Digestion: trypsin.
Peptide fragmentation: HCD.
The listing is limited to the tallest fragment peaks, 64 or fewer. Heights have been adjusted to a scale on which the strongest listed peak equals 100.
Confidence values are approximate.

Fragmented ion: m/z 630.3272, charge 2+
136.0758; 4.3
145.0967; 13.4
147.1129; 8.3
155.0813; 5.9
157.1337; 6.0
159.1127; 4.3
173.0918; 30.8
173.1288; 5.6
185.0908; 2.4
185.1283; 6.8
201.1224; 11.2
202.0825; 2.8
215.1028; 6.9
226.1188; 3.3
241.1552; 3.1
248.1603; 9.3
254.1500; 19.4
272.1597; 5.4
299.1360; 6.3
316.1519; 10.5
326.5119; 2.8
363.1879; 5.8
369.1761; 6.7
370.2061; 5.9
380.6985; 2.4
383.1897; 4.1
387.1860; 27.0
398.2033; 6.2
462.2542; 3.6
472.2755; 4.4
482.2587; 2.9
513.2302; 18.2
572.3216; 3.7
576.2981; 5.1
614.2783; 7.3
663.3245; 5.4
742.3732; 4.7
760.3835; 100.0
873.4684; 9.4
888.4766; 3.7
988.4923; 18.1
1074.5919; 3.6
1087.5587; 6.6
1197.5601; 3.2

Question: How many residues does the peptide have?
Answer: Residue count: 12.

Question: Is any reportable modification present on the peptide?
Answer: No reportable modification.

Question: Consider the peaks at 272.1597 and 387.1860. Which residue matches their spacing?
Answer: The separation is 115.0263, consistent with aspartate (D) at residue mass 115.0269.

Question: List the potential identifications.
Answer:
#1 ATVDIPSNVDTK, probability 99%

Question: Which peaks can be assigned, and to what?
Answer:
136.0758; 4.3 unassigned
145.0967; 13.4 a2+
147.1129; 8.3 y1+
155.0813; 5.9 b2-H2O+
157.1337; 6.0 unassigned
159.1127; 4.3 unassigned
173.0918; 30.8 b2+
173.1288; 5.6 internal TV-CO
185.0908; 2.4 internal PS
185.1283; 6.8 unassigned
201.1224; 11.2 internal TV
202.0825; 2.8 internal SN
215.1028; 6.9 internal VD
226.1188; 3.3 unassigned
241.1552; 3.1 unassigned
248.1603; 9.3 y2+
254.1500; 19.4 b3-H2O+
272.1597; 5.4 b3+
299.1360; 6.3 internal PSN
316.1519; 10.5 internal TVD
326.5119; 2.8 unassigned
363.1879; 5.8 y3+
369.1761; 6.7 b4-H2O+
370.2061; 5.9 unassigned
380.6985; 2.4 y7++
383.1897; 4.1 unassigned
387.1860; 27.0 b4+
398.2033; 6.2 internal PSNV
462.2542; 3.6 y4+
472.2755; 4.4 unassigned
482.2587; 2.9 b5-H2O+
513.2302; 18.2 internal PSNVD
572.3216; 3.7 unassigned
576.2981; 5.1 y5+
614.2783; 7.3 internal PSNVDT
663.3245; 5.4 y6+
742.3732; 4.7 y7-H2O+
760.3835; 100.0 y7+
873.4684; 9.4 y8+
888.4766; 3.7 unassigned
988.4923; 18.1 y9+
1074.5919; 3.6 unassigned
1087.5587; 6.6 y10+
1197.5601; 3.2 unassigned

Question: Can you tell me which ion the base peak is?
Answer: m/z: 760.3835 | Ion: y7+ | Description: the last 7 residues (PSNVDTK), charge 1+

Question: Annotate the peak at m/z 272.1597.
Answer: The peak at m/z 272.1597 is assigned to b3+, which represents the first 3 residues (ATV), charge 1+.

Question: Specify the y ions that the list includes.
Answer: y1, y2, y3, y4, y5, y6, y7, y8, y9 and y10.